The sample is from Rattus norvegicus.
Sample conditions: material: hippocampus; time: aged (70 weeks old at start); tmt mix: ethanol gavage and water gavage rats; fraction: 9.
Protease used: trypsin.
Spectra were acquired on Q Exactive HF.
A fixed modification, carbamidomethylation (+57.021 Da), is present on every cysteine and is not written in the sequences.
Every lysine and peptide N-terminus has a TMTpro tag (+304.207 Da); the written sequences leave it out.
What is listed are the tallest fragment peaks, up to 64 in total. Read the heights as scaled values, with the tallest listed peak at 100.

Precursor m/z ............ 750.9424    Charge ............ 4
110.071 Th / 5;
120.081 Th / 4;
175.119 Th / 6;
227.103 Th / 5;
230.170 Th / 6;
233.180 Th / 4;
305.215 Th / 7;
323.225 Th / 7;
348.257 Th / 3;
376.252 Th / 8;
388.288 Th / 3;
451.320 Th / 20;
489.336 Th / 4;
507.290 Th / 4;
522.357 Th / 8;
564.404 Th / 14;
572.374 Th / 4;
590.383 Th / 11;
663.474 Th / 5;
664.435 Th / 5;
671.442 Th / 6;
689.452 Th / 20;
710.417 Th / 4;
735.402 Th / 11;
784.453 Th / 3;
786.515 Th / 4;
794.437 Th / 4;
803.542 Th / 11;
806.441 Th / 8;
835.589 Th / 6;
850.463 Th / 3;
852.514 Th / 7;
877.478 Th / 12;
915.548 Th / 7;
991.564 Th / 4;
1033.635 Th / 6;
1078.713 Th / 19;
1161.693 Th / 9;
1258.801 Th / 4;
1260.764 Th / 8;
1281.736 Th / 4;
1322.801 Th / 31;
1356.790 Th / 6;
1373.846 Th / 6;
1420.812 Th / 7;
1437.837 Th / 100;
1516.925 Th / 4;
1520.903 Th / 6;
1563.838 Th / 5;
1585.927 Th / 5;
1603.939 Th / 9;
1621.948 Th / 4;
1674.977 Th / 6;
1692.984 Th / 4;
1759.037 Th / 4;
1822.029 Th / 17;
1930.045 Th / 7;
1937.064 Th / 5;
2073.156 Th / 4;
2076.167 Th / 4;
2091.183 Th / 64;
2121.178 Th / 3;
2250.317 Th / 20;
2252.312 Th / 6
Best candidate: KVLEPM[Oxidation]PTTAEISTSGAVLK
Posterior probability: 99%
PTMs: oxidation on M6
Elemental formula: C115[13C]21H233N25[15N]6O40S
Backbone bonds with an ion: 9 of 19
Protein: Contactin-1 (Cntn1, Q63198)
Residues: 277-296
Neutral mass: 2999.740 Da
Peak labels:
- 451.320: y1
- 564.404: y2
- 663.474: y3
- 1078.713: b4
- 1322.801: b6
- 1520.903: b8
- 1621.948: b9
- 1692.984: b10
- 1822.029: b11
- 1258.801: b6-64
- 1603.939: b9-18
- 1674.977: b10-18
- 305.215: intact tag